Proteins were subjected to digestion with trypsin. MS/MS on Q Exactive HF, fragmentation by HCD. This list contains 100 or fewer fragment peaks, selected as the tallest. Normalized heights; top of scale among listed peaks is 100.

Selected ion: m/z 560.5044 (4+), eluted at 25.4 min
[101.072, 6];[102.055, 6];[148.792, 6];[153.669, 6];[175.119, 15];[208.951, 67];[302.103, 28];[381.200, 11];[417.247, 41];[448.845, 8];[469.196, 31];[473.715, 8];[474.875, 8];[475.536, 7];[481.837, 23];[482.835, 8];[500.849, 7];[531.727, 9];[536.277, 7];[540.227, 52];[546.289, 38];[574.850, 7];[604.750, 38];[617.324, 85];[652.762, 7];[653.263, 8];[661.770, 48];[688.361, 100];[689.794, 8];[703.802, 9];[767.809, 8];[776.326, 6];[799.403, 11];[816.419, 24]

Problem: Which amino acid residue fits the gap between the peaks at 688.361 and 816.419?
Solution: A residue mass of 128.059, that of glutamine (Q), matches the observed gap of 128.058.

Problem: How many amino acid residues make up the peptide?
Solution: 19 amino acid residues.

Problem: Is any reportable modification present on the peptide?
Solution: No, none.

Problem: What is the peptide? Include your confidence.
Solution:
1. SRHHTEDTDENTQAAEIER (confidence 0.99)

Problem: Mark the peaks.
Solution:
101.072  imm(Q)
102.055  imm(E)
175.119  y1+
381.200  b3+
417.247  y3+
473.715  b8-H2O++
540.227  b9++
546.289  y4+
604.750  b10++
617.324  y5+
652.762  b11-H2O++
653.263  b11-NH3++
661.770  b11++
688.361  y6+
767.809  b13-NH3++
776.326  b13++
799.403  y7-NH3+
816.419  y7+